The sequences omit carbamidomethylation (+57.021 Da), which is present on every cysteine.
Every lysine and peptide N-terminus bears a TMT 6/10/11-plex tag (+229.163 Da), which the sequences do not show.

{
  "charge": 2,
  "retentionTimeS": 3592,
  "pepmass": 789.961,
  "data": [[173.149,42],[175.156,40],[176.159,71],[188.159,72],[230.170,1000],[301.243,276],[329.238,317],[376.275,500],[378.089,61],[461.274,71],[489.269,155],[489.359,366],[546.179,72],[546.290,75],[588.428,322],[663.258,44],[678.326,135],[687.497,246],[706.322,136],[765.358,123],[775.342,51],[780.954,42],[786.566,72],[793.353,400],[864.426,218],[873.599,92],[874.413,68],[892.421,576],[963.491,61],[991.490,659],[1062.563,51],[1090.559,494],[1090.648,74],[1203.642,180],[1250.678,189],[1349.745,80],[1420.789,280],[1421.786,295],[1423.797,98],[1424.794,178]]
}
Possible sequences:
1. VCGCSVVVIK (secure)
Elemental formula: C63[13C]8H125N15[15N]2O18S2
Intensity explained: 85%
Cleavages seen: 9 of 9
From protein: Small ribosomal subunit protein eS12 (RpS12, P80455)
Species: Drosophila melanogaster
Measured neutral mass: 1577.907 Da
Order taken from the database: none
Fragment assignments: 376.28 is y1; 489.36 is y2; 588.43 is y3; 687.50 is y4; 786.57 is y5; 873.60 is y6; 1090.65 is y8; 1250.68 is y9; 329.24 is b1; 489.27 is b2; 546.29 is b3; 706.32 is b4; 793.35 is b5; 892.42 is b6; 991.49 is b7; 1090.56 is b8; 1203.64 is b9; 775.34 is b5-H2O; 874.41 is b6-H2O; 301.24 is a1; 461.27 is a2; 678.33 is a4; 765.36 is a5; 864.43 is a6; 963.49 is a7; 1062.56 is a8; 780.95 is precursor-H2O++; 378.09 is internal CGC; 230.17 is intact tag

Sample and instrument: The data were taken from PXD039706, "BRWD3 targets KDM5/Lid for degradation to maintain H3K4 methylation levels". Sampled organism(s): Drosophila melanogaster. Sample conditions: material: embryos; time: 18-24 h after egg laying; extract: anti-HA immunoprecipitation; mixed conditions: BRWD3-HA IP and Oregon-R control IP, 3 replicates each. Enzymatic digestion was performed using trypsin. The measurements used Orbitrap Fusion as the mass spectrometer and HCD for fragmentation.